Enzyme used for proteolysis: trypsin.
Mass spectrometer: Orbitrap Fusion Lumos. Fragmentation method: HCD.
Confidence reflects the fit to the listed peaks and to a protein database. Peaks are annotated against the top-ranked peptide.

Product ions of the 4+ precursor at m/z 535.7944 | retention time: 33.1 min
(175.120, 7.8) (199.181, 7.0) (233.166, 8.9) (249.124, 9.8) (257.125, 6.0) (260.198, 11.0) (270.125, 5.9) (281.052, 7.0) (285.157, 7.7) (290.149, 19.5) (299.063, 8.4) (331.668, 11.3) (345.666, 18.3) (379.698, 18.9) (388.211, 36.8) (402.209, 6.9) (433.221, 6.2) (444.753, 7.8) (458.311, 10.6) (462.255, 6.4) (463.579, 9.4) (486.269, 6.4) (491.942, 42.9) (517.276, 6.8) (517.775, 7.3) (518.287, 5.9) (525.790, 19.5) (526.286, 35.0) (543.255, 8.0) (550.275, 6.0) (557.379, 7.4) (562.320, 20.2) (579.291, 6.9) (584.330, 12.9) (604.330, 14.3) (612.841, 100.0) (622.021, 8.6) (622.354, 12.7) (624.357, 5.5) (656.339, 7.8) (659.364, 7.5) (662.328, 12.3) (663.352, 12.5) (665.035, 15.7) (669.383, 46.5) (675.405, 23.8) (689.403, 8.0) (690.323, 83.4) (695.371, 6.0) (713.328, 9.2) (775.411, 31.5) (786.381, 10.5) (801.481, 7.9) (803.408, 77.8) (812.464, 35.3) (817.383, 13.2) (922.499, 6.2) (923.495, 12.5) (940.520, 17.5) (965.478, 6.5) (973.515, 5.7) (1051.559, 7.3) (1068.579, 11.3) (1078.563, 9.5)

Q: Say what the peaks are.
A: y11^2+ 612.841; b5 690.323; b6 803.408; y12^2+ 669.383; y7 812.464; y9-17^2+ 526.286; a6 775.411; y6 675.405; y5 562.320; y9-18^2+ 525.790; b5^2+ 345.666; y8 940.520; y17^3+ 665.035; y11-17^2+ 604.330; y10^2+ 584.330; y16^3+ isotope 622.354; y8-17 923.495; a5 662.328; y9 1068.579; y2 260.198; b6-17 786.381; a2 249.124; y16^3+ 622.021; int EREQ 543.255; b11-17^2+ 656.339; int GVQ 285.157; y9-17 1051.559; b6^2+ 402.209; y8-17^2+ 462.255; b3 433.221; int QQ 257.125; b8 973.515

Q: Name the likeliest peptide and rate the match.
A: FEREQLLGVQQHLSNTLK
Confidence: firm